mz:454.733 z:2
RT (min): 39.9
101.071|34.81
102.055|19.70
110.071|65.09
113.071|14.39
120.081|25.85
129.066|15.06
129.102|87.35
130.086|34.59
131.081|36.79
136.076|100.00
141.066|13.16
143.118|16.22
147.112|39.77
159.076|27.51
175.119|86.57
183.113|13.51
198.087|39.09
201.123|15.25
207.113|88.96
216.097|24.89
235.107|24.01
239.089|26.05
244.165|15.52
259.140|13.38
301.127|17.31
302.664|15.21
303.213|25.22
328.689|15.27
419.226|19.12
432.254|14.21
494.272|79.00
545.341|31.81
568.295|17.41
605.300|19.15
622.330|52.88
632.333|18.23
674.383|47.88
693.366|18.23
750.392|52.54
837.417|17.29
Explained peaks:
y1	175.119
y4	494.272
y5	622.330
y6	693.366
y7	750.392
y8	837.417
b2	159.076
b3	216.097
y5-NH3	605.300
b2-H2O	141.066
b3-H2O	198.087
a2	131.081
internal GA	129.066
Imm-Q	101.071
Imm-Y	136.076
Possible sequences:
* ASGAQGYVR, probability 0.99
Calculated mass: 907.4512 Da | Bonds covered: 6 of 8 | Protein match: Nucleoside diphosphate-linked moiety X motif 6 (NUDT6, P53370) | Protein positions: 29-37 | Stretches of unproven order: G6-V8

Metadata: The biological source of the sample is Homo sapiens. Sample conditions: strain: primary erythroid progenitor (CFU-E) cells; material: whole cell lysate; clinical group: healthy donor; treatment: unstimulated, growth factor deprived; method: label-free LC-MS/MS, Q Exactive. Peptide fragmentation: HCD.